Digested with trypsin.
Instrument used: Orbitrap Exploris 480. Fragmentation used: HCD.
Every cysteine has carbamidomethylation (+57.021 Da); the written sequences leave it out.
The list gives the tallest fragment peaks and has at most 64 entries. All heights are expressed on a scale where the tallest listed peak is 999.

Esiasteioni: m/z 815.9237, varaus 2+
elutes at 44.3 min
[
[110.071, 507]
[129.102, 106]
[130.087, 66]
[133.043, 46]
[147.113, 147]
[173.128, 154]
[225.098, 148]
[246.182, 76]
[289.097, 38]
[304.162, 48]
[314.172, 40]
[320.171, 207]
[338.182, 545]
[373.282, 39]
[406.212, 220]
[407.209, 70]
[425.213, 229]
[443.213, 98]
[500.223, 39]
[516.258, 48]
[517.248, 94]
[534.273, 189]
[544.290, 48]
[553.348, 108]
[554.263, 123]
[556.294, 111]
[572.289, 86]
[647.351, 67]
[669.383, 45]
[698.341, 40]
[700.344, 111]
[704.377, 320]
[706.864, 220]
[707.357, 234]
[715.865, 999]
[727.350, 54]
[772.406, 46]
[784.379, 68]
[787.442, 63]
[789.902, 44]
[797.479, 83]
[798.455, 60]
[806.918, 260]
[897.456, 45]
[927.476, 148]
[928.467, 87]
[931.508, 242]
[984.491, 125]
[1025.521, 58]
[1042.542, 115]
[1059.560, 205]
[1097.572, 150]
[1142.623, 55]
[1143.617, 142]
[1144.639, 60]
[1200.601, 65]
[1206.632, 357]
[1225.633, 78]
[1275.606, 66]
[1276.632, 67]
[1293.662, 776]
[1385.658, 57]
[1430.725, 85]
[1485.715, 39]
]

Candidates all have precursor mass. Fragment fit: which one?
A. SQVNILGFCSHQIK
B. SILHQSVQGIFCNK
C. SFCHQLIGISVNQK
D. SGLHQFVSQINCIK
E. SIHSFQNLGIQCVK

SIHSFQNLGIQCVK, labeled E. Matched b and y ions by option: 2 for A, 4 for B, 3 for C, 6 for D and 22 for E.

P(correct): 0.99
Fragment assignments: 110.071 imm(H); 129.102 y1-H2O; 130.087 y1-NH3; 133.043 imm(C(cam)); 147.113 y1; 173.128 a2; 225.098 int HS; 246.182 y2; 289.097 int QC; 320.171 b3-H2O; 338.182 b3; 406.212 y3; 407.209 b4-H2O; 425.213 b4; 500.223 int HSFQ; 516.258 y4-H2O; 517.248 y4-NH3; 534.273 y4; 544.290 a5; 572.289 b5; 647.351 y5; 700.344 b6; 704.377 y6; 706.864 y12-H2O++; 707.357 y12-NH3++; 715.865 y12++; 772.406 y13++; 806.918 precursor-H2O++; 927.476 b8; 931.508 y8; 984.491 b9; 1042.542 y9-NH3; 1059.560 y9; 1097.572 b10; 1206.632 y10; 1225.633 b11; 1276.632 y11-NH3; 1293.662 y11; 1385.658 b12; 1430.725 y12